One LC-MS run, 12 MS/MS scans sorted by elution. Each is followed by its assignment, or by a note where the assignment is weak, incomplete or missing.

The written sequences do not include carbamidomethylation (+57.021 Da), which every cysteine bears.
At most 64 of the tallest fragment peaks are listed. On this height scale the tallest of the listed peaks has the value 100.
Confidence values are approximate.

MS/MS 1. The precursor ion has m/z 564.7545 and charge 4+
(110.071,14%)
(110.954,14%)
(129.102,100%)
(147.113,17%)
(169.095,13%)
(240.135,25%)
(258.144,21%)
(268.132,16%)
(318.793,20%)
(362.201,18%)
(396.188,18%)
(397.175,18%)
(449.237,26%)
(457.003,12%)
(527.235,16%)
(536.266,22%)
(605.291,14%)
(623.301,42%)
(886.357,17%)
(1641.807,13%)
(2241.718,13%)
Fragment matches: y1 (147.11), y3 (362.20), y4 (449.24), y5 (536.27), y6 (623.30), y1-H2O (129.10), y2-NH3 (258.14), y6-H2O (605.29), b3-NH3 (268.13), b4-H2O (396.19), b4-NH3 (397.18), b5-H2O (527.24), b8-NH3 (886.36)
Matches:
1. QGVEMKN(+0.98)DKSEEEQSSSSQK (confidence 70%)
2. QGVEMKNDKSEEEQSSSSQK picked at isotope +1 (confidence 10%)
3. Q(+0.98)GVEMKNDKSEEEQSSSSQK (confidence 5%)
The extra dalton could be deamidation or an isotope peak.

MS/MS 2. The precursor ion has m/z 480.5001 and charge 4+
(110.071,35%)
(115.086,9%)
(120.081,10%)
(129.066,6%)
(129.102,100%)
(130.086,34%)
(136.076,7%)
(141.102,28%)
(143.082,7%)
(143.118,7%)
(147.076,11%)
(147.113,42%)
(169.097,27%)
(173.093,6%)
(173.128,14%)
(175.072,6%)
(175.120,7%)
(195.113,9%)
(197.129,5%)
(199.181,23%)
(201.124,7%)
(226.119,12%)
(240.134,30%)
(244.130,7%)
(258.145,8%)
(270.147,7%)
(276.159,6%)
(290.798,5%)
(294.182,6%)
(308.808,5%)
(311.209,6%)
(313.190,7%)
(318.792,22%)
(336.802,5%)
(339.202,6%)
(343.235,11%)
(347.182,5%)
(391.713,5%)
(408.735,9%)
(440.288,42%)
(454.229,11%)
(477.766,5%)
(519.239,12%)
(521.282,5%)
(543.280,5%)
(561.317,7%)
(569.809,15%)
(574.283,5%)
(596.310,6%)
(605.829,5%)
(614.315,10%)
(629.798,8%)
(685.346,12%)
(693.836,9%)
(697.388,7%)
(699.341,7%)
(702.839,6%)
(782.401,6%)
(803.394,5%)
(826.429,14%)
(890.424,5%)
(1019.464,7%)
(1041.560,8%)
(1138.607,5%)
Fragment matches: y1 (147.11), y2 (276.16), y5 (519.24), y8 (890.42), y9 (1019.46), y10^2+ (574.28), y12^2+ (702.84), y1-H2O (129.10), y1-NH3 (130.09), y2-H2O (258.15), y11-NH3^2+ (629.80), y12-H2O^2+ (693.84), a2 (199.18)
Matches:
1. IISSIEQKEENKGGEEK picked at isotope +1 (confidence 90%)
PTMs: none
Theoretical neutral mass: 1916.9691 Da
Protein: 14-3-3 protein epsilon (YWHAE, A0A5F9DHA9)
Order not shown by the fragments: I1-I5, E6-Q7, E10-K12, G13-E15

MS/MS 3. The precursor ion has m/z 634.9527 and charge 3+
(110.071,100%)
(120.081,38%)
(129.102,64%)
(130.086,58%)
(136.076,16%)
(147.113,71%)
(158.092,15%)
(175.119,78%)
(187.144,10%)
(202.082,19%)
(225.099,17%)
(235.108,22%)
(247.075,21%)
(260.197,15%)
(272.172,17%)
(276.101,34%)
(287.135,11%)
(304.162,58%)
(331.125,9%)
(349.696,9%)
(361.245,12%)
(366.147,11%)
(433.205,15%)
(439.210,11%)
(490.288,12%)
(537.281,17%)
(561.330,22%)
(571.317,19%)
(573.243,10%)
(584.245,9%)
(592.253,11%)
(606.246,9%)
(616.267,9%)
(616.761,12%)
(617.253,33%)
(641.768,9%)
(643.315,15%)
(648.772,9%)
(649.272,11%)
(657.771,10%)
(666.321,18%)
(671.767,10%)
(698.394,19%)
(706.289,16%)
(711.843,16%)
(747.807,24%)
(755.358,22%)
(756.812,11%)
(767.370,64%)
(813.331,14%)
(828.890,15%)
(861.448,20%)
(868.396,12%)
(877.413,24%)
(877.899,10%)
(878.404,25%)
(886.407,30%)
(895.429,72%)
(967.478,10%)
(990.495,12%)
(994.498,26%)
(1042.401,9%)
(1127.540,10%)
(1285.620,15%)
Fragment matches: y1 (147.11), y2 (260.20), y3 (361.25), y4 (490.29), y5 (561.33), y6^2+ (349.70), y7 (861.45), y8 (990.50), y9 (1127.54), y11 (1285.62), y11^2+ (643.32), y12^2+ (711.84), y13^2+ (755.36), y14^2+ (828.89), y15^2+ (886.41), b2 (247.08), b9 (1042.40), b11^2+ (671.77), y1-H2O (129.10), y1-NH3 (130.09), y15-NH3^2+ (877.90), b14-H2O^2+ (813.33), a3 (366.15), internal SH (225.10), internal FS (235.11), immonium H (110.07), immonium F (120.08), immonium Y (136.08)
Matches:
1. MN(+0.98)FSHGTHEYHAETIK (confidence 99%)
PTMs: deamidation on N2
Theoretical neutral mass: 1901.8366 Da
Order not shown by the fragments: G6-T7

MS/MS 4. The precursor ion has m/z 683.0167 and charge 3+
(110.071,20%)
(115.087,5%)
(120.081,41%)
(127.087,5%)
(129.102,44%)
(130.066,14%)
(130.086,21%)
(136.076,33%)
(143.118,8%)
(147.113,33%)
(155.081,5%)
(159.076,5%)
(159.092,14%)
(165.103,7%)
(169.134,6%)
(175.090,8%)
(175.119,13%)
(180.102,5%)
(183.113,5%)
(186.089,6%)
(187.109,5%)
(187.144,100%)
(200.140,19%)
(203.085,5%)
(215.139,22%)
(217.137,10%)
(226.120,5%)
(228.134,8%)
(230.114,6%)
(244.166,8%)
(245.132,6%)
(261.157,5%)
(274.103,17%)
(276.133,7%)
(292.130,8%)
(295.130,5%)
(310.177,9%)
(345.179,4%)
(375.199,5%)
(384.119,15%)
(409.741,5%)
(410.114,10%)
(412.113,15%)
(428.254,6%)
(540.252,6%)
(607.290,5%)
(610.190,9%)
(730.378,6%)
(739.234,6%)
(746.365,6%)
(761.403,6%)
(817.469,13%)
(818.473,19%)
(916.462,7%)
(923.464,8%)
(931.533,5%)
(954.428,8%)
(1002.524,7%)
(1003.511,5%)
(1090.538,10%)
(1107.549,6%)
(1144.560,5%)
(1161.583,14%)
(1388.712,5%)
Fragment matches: y1 (147.11), y2 (261.16), y3 (375.20), y6 (746.37), y8 (1003.51), y9 (1090.54), y10 (1161.58), y12 (1388.71), y13^2+ (730.38), y17^2+ (916.46), b2 (215.14), y1-H2O (129.10), y1-NH3 (130.09), y10-NH3 (1144.56), a2 (187.14), internal TGD (274.10), internal SEK (345.18)
Matches:
1. TLTGDVANLASEKEELNNK picked at isotope +1 (confidence 99%)
PTMs: none
Theoretical neutral mass: 2045.0277 Da
Protein: non-specific serine/threonine protein kinase (ROCK2, G1TY77)
Order not shown by the fragments: T1-L2, T3-V6, N8-L9, E12-K13, E14-L16

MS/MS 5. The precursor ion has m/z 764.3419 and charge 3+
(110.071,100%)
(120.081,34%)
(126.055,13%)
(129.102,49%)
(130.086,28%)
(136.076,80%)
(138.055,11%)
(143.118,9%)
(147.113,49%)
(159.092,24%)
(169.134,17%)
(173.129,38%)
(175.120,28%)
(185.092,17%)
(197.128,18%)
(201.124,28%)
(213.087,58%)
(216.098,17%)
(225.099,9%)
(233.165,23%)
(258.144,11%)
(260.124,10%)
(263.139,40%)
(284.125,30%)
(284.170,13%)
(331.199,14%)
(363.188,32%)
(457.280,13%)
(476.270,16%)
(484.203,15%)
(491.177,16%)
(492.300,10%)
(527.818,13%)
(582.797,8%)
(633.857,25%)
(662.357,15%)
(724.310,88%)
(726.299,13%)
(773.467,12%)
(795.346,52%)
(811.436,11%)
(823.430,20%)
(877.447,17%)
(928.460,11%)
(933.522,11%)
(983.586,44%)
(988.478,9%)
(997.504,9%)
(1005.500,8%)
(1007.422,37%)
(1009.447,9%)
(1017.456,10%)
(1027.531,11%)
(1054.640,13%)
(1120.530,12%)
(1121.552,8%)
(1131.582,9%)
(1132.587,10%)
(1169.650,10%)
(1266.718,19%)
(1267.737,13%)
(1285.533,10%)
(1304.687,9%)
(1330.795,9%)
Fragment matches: y1 (147.11), y3 (363.19), y4 (476.27), y5 (662.36), y7 (877.45), y8 (1005.50), y9 (1120.53), b6 (724.31), b7 (795.35), b9 (1007.42), b11 (1285.53), y1-H2O (129.10), y1-NH3 (130.09), y2-H2O (258.14), y8-NH3 (988.48), internal DAP (284.13), internal PDYD (491.18), immonium Y (136.08), immonium W (159.09)
Matches:
1. RYTMGDAPDYDQSQWLSEK picked at isotope +1 (confidence 99%)
PTMs: none
Theoretical neutral mass: 2289.0008 Da
Protein: Glutathione S-transferase (GSTM2, G1TNI4)
Order not shown by the fragments: R1-D6, P8-D9, S13-Q14, S17-E18

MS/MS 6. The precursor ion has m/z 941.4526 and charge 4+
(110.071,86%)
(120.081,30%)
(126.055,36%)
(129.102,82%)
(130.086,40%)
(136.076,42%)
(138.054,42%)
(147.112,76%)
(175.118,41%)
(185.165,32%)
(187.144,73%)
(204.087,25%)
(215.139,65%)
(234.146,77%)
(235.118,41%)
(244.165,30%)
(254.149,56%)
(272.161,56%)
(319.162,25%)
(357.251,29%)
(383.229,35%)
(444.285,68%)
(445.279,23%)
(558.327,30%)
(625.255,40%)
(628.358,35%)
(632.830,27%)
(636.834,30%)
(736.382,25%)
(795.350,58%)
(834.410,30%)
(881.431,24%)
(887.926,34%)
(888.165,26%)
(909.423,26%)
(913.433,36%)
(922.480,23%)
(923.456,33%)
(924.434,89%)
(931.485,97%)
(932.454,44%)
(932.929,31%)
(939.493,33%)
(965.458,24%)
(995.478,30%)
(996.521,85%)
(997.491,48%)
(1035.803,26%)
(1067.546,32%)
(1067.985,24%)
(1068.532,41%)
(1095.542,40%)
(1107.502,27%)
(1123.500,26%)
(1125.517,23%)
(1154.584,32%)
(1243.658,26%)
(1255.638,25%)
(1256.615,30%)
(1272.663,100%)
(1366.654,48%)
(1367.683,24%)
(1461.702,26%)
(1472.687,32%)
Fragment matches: y1 (147.11), y2 (234.15), y4 (444.29), y5 (558.33), y8 (939.49), y9 (996.52), y10 (1067.55), y11 (1154.58), y12 (1255.64), y14 (1472.69), y20^2+ (1067.99), b2 (215.14), b3 (272.16), y1-H2O (129.10), y1-NH3 (130.09), y8-NH3 (922.48), y21-NH3^2+ (1123.50), b3-H2O (254.15), b18-NH3^2+ (965.46), a2 (187.14), a3 (244.17), immonium H (110.07), immonium F (120.08)
Matches:
1. ITGLTEGLHGFHVHQFGDNTQGCTSAGPHFNPLSK picked at isotope +1 (confidence 85%)
PTMs: only the fixed ones
Theoretical neutral mass: 3760.7805 Da
Protein: Superoxide dismutase [Cu-Zn] (SOD1, G1TKH3)
Order not shown by the fragments: I1-T2, L4-Q15, F16-Q21, G22-C23, P28-F30, P32-L33

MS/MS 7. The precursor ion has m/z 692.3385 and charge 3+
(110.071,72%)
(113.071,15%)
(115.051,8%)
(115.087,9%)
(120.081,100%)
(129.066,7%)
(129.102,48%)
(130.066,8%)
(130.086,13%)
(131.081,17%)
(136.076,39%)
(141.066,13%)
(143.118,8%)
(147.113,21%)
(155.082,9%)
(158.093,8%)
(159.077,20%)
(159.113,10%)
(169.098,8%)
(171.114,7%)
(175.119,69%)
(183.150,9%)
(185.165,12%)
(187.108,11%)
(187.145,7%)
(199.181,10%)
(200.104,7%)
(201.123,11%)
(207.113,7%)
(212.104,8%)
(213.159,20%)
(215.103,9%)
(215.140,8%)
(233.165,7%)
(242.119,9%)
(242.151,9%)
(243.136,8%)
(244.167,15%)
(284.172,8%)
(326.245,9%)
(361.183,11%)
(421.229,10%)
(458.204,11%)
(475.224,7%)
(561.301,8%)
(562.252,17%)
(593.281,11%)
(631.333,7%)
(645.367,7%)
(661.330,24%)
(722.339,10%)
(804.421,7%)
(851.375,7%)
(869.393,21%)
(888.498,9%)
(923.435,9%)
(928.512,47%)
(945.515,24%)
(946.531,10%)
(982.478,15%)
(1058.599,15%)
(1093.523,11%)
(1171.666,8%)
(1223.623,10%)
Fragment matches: y1 (147.11), y2 (284.17), y3 (421.23), y5 (593.28), y7 (869.39), y8 (982.48), y10 (1223.62), b2 (159.08), y1-H2O (129.10), y1-NH3 (130.09), b2-H2O (141.07), a2 (131.08), immonium H (110.07), immonium F (120.08)
Matches:
1. GTTGTQASFLQLFEGDHHK picked at isotope +1 (confidence 90%)
PTMs: none
Theoretical neutral mass: 2072.9916 Da
Protein: Adenylosuccinate lyase (ADSL, A0A5F9D1F8)
Order not shown by the fragments: G1-T2, T3-F9, L10-Q11, F13-E14, G15-D16

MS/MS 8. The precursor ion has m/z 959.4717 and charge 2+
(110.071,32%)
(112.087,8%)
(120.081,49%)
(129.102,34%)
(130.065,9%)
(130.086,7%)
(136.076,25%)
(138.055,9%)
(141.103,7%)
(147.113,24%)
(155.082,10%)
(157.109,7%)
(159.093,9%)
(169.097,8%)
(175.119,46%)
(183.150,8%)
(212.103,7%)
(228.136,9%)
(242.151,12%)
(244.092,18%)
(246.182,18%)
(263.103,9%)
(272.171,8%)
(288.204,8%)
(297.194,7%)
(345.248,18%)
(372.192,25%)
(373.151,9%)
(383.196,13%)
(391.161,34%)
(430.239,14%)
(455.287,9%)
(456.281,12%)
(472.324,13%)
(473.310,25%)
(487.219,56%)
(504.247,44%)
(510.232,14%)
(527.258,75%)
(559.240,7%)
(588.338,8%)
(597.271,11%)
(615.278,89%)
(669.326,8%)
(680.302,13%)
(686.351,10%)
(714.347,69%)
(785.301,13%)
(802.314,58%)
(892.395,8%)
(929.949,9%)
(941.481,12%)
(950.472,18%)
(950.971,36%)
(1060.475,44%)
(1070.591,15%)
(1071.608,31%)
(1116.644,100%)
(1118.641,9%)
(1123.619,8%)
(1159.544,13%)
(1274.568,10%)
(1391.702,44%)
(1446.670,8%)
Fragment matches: y1 (175.12), y2 (288.20), y4 (472.32), y10 (1116.64), y12 (1391.70), b5 (527.26), b7 (802.31), b10^2+ (559.24), y1-H2O (157.11), b5-NH3 (510.23), precursor-H2O^2+ (950.47), precursor-NH3^2+ (950.97), immonium R-NH3 (112.09), immonium F (120.08)
Matches:
1. RPSAN(+0.98)CDPFAVTEALIR (confidence 80%)

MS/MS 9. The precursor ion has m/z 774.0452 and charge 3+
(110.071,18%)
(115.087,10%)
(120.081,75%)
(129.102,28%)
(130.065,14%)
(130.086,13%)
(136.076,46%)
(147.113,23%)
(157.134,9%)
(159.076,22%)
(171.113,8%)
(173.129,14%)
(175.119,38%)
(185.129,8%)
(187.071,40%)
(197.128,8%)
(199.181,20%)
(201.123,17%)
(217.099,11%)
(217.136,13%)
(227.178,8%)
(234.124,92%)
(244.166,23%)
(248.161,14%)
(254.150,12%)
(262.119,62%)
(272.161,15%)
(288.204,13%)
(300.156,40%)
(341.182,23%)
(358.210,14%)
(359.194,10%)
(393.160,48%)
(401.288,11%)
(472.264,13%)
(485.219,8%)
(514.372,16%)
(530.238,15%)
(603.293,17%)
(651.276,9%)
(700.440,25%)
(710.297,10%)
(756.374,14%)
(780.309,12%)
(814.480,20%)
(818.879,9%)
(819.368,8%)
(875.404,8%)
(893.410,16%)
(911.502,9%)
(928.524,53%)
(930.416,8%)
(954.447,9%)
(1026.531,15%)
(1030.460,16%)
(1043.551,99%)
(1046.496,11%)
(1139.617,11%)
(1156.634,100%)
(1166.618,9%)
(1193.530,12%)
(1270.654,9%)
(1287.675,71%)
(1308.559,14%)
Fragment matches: y1 (147.11), y2 (248.16), y5 (651.28), y6 (780.31), y7 (893.41), y8 (1030.46), y9 (1193.53), y10 (1308.56), y13^2+ (818.88), y14^2+ (875.40), y16^2+ (954.45), b2 (187.07), b3 (300.16), y1-H2O (129.10), y1-NH3 (130.09), y3-H2O (359.19), y11-NH3^2+ (710.30), a2 (159.08), a3 (272.16), immonium H (110.07), immonium Y (136.08)
Matches:
1. DALLSALSIQN(+0.98)YHLECNETK (confidence 98%)
PTMs: deamidation on N11
Theoretical neutral mass: 2319.1053 Da
Protein: Spectrin beta chain (SPTBN1, G1SN11)
Order not shown by the fragments: D1-A2, S5-A6, S8-Q10, C16-E18

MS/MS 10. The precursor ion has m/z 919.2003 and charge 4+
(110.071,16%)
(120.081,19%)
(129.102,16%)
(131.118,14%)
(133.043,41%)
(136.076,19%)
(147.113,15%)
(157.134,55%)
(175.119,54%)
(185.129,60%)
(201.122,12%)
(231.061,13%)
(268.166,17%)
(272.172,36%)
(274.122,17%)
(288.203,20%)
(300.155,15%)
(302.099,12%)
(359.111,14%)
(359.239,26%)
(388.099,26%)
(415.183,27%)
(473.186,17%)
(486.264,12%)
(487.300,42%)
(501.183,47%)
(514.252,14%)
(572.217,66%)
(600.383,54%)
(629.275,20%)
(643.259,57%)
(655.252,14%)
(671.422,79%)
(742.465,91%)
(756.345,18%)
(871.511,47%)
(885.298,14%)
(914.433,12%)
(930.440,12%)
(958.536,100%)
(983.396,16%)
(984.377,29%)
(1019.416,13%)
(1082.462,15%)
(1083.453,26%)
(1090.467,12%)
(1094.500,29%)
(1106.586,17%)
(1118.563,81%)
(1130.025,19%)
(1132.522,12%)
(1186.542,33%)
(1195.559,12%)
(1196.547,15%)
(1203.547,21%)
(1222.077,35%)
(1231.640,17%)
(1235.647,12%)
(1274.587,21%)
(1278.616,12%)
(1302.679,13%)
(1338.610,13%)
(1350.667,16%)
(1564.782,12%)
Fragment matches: y1 (175.12), y2 (288.20), y3 (359.24), y4 (487.30), y5 (600.38), y6 (671.42), y7 (742.47), y8 (871.51), y9 (958.54), y10 (1118.56), y11 (1231.64), y12 (1302.68), b2 (185.13), b3 (300.16), b4 (415.18), b5 (514.25), b6 (629.28), b21^2+ (1094.50), b23^2+ (1186.54), b24^2+ (1222.08), b25^2+ (1278.62), a2 (157.13), internal DD (231.06), internal LC (274.12), internal ADD (302.10), immonium H (110.07), immonium C(cam) (133.04)
Matches:
1. LADDVDLEQVAN(+0.98)ETHGHVGADLAALCSEAALQAIR (confidence 70%)
2. LADDVDLEQ(+0.98)VANETHGHVGADLAALCSEAALQAIR (confidence 5%)
The fragments leave the site open.

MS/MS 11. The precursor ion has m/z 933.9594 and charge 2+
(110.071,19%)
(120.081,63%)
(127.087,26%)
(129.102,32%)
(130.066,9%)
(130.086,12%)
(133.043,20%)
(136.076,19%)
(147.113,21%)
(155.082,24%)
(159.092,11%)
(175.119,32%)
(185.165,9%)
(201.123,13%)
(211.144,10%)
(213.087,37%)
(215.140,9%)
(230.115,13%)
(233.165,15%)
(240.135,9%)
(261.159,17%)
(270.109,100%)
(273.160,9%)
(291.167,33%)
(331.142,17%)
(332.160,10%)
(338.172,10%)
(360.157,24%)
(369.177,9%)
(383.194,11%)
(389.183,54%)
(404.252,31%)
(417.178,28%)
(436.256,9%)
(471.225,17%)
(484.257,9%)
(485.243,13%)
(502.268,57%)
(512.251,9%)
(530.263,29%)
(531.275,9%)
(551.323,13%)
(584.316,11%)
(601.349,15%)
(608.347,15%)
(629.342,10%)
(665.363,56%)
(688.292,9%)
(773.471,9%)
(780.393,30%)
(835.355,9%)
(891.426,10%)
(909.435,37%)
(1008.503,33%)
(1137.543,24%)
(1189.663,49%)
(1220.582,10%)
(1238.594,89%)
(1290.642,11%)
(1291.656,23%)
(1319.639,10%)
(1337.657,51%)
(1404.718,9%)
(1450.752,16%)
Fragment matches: y1 (147.11), y3 (291.17), y4 (404.25), y5 (551.32), y6 (608.35), y7 (665.36), y8 (780.39), y9 (909.44), y10 (1008.50), y11 (1137.54), y12 (1238.59), y13 (1337.66), y14 (1450.75), b2 (155.08), b3 (270.11), b4 (417.18), b5 (530.26), y1-H2O (129.10), y1-NH3 (130.09), y3-H2O (273.16), y9-H2O (891.43), y12-H2O (1220.58), y13-H2O (1319.64), b5-H2O (512.25), a2 (127.09), a4 (389.18), a5 (502.27), internal VT (201.12), internal PD (213.09), internal FL-CO (233.17), internal FL (261.16), internal PDF (360.16), immonium F (120.08)
Matches:
1. GPDFLVTEVEN(+0.98)GGFLGSK (confidence 99%)
PTMs: deamidation on N11
Theoretical neutral mass: 1865.9047 Da
Order not shown by the fragments: G1-P2, G16-S17

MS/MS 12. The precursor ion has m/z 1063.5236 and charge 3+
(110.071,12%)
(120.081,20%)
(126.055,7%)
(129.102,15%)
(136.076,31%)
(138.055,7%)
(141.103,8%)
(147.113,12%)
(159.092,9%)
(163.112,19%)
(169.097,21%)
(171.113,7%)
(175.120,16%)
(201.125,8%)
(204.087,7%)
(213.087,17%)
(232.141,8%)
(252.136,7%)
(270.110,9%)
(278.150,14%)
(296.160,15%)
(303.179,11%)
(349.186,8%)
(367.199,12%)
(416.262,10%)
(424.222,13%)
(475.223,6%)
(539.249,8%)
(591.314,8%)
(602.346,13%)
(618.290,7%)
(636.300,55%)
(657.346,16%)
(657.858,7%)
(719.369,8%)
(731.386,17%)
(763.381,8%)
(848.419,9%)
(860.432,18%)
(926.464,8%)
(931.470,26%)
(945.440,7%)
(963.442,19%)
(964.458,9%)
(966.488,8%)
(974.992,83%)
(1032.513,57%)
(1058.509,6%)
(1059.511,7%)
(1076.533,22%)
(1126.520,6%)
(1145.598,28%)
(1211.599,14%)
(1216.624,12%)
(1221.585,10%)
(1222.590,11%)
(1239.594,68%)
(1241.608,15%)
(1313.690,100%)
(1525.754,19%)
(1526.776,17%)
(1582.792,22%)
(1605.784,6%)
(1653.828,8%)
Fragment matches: y1 (175.12), y2 (232.14), y3 (303.18), y4 (416.26), y5 (602.35), y6 (731.39), y7 (860.43), y8 (931.47), y9 (1032.51), y10 (1145.60), y11 (1216.62), y12 (1313.69), y12^2+ (657.35), y14 (1525.75), y14^2+ (763.38), y15 (1582.79), y16 (1653.83), y18^2+ (926.46), y19^2+ (974.99), b5 (591.31), b5^2+ (296.16), b6 (719.37), b7 (848.42), b8 (963.44), b9 (1076.53), b10 (1239.59), b14 (1605.78), y19-NH3^2+ (966.49), b8-H2O (945.44), b9-H2O (1058.51), b9-NH3 (1059.51), b10-H2O (1221.59), a10 (1211.60), internal PA-CO (141.10), internal PA (169.10), internal PD (213.09), internal GPD (270.11), internal PPTA (367.20), internal PPTAG (424.22), internal PTAGPD (539.25), immonium F (120.08), immonium Y (136.08), immonium W (159.09), b10-H2O iso1 (1222.59)
Matches:
1. KSDLFQEDLYPPTAGPDPALTAEEWLAGR picked at isotope +1 (confidence 99%)
PTMs: none
Theoretical neutral mass: 3186.5510 Da
Protein: Coronin (CORO1A, G1TF67)
Order not shown by the fragments: K1-F5, P12-T13, P16-D17

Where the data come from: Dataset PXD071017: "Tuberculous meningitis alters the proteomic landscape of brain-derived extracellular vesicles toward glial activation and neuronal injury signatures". The sample comes from Oryctolagus cuniculus. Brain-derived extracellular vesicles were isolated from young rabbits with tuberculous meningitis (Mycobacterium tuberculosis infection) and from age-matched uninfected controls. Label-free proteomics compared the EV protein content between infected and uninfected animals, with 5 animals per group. Experimental condition: material: brain-derived extracellular vesicles. Protein cleavage by trypsin. Mass spectrometer: Orbitrap Exploris 240.